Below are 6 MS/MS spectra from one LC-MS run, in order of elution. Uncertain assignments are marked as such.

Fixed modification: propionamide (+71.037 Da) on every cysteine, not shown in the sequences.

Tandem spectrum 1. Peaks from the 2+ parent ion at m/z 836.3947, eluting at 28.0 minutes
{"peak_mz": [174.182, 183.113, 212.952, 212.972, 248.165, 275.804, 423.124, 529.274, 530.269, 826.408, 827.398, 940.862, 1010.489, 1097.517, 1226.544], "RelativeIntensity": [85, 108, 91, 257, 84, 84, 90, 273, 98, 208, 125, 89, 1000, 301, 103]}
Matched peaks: 529.27 y5, 826.41 y8 +PEA, 1010.49 y10 +PS, 1097.52 y11 +S, 1226.54 y12 +E, 183.11 b2-H2O, 827.40 parent-H2O²⁺
Suggested sequence: LSASSESPSPEAPAADR
Posterior probability: 0.90
Mods: none
Formula: C68H110N20O29
Source protein: Enoyl-CoA delta isomerase 2 (ECI2, A0AAA9TZC7)

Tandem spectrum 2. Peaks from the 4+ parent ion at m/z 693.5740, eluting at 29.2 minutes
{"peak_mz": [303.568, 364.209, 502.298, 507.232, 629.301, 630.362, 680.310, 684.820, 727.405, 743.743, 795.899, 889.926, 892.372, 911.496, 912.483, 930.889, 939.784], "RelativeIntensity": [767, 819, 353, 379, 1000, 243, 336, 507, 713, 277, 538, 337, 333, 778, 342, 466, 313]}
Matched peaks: 502.30 y4, 630.36 y5 +Q, 727.41 y6 +P, 364.21 y6²⁺, 911.50 y8 +PS, 795.90 y15²⁺, 889.93 y17²⁺ +ST, 892.37 b8, 930.89 b18²⁺
Suggested sequence: SRDESTSETSTPSEHSAAPSPQVEVR
Posterior probability: 0.90
Mods: none
Formula: C111H179N35O48
Source protein: Unconventional myosin-XVIIIa (MYO18A, A0AAA9S813)

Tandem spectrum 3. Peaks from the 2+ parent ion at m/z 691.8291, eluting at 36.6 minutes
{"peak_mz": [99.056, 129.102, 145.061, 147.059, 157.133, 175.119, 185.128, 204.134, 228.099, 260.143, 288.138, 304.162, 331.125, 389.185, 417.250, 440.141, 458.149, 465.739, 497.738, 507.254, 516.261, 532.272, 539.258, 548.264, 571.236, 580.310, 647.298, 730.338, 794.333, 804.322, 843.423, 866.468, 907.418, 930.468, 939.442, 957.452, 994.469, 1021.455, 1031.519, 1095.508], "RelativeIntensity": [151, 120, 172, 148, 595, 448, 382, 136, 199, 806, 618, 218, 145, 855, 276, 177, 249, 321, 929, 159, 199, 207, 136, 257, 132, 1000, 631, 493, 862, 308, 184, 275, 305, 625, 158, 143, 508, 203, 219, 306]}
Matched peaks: 175.12 y1 +R, 994.47 y8, 497.74 y8²⁺, 1095.51 y9 +T, 548.26 y9²⁺, 288.14 b2 +CL, 389.19 b3 +T, 930.47 y8-CH4SO, 465.74 y8-CH4SO²⁺, 1031.52 y9-CH4SO, 516.26 y9-CH4SO²⁺, 539.26 y9-H2O²⁺, 147.06 a1, 260.14 a2
Suggested sequence: CLTPM[Oxidation]M[Oxidation]SEVIR
Posterior probability: 0.90
Mods: oxidation on M5 and oxidation on M6
Formula: C56H99N15O19S3
Probable second peptide in the scan: GSTDNLM[Oxidation]DDIER, charge 2, m/z 691.30; its peaks: 145.06 b2, 304.16 y2, 532.27 y4, 647.30 y5, 794.33 y6, 907.42 y7, 1021.46 y8

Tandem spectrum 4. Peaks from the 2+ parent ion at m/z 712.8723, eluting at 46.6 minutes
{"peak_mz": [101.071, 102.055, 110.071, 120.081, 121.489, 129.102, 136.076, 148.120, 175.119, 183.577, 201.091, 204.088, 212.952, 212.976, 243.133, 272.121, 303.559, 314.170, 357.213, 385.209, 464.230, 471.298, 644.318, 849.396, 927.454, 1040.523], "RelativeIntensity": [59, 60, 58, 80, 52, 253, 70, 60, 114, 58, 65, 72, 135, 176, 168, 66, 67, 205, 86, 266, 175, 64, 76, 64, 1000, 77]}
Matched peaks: 175.12 y1 +R, 927.45 y9, 464.23 y9²⁺, 243.13 b2 +LE, 314.17 b3 +A, 385.21 b4 +A, 357.21 a4, 102.06 Imm-E
Suggested sequence: LEAALPGEEGSVPR
Posterior probability: 0.90
Mods: none
Formula: C61H101N17O22
Source protein: DNA-dependent protein kinase catalytic subunit (PRKDC, E1BLB6)

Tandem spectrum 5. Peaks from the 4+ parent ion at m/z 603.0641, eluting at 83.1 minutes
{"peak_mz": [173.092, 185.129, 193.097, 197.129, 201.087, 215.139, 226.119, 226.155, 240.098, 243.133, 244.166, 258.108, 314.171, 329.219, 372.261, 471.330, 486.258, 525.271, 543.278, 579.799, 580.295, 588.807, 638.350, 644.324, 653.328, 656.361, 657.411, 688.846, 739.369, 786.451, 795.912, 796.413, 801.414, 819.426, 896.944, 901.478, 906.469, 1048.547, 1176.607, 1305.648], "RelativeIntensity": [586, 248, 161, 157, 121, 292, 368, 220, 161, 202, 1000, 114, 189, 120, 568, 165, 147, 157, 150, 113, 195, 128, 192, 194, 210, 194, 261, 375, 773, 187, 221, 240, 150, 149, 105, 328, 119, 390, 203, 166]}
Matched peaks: 244.17 y2 +PK, 372.26 y3 +K, 471.33 y4 +V, 657.41 y5 +W, 786.45 y6 +E, 901.48 y7 +D, 1048.55 y8 +F, 1176.61 y9 +Q, 588.81 y9²⁺, 1305.65 y10 +E, 653.33 y10²⁺, 688.85 y11²⁺ +A, 739.37 y12²⁺ +T, 795.91 y13²⁺ +L, 173.09 b2 +AT, 486.26 b5 +AIE, 656.36 b7 +LG, 819.43 b8 +Y, 226.16 y2-H2O, 579.80 y9-H2O²⁺, 580.30 y9-NH3²⁺, 644.32 y10-H2O²⁺, 896.94 y15-H2O²⁺, 226.12 b3-H2O, 638.35 b7-H2O, 801.41 b8-H2O, 185.13 internal AI, 197.13 internal LT-H2O, 201.09 internal AE, 215.14 internal LT, 240.10 internal EQ-H2O, 243.13 internal IE, 258.11 internal EQ, 314.17 internal AIE, 796.41 y13²⁺ isotope
Suggested sequence: ATAIELGYLTAEQFDEWVKPK
Posterior probability: 0.98
Mods: none
Formula: C112H169N25O34
Source protein: Fumarate hydratase, mitochondrial (FH, Q148D3)

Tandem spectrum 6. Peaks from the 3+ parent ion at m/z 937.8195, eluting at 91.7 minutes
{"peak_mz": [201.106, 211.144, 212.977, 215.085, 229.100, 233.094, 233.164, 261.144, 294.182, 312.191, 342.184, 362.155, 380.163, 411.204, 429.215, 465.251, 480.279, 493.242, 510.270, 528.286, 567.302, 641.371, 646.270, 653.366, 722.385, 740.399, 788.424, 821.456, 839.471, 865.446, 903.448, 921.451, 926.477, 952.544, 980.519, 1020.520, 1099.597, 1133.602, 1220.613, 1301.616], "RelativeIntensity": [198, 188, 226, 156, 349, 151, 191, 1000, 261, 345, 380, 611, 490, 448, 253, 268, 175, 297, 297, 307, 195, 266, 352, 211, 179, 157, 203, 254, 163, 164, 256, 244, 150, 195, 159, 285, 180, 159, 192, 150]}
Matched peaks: 261.14 y2 +LE, 788.42 y7, 1099.60 y10 +PLT, 233.09 b2 +MT, 380.16 b3 +F, 493.24 b4 +L, 921.45 b8, 1020.52 b9 +V, 1133.60 b10 +L, 215.09 b2-H2O, 362.16 b3-H2O, 903.45 b8-H2O, 465.25 a4, 294.18 internal LPT-H2O, 312.19 internal LPT, 342.18 internal PML, 429.22 internal PTMV, 653.37 internal PLTPML
Suggested sequence: MTFLPTMVVLSTMM[Oxidation]LPLTPMLSVLE
Posterior probability: 0.45
Next best: MTFLPTMVVLSTM[Oxidation]MLPLTPMLSVLE (0.40)
These differ only in where the modification sits.

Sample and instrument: The sample is from Bos taurus. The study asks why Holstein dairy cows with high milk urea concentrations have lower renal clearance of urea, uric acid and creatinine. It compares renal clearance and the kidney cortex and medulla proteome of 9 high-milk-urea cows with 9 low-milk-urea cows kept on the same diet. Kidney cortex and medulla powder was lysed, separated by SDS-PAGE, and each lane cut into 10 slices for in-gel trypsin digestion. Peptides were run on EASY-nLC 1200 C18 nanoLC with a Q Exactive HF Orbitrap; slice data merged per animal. The sample: strain: German Holstein; material: kidney cortex and medulla; medium: total mixed ration, 15% crude protein. Proteins were proteolysed with trypsin. Recorded on Q Exactive HF.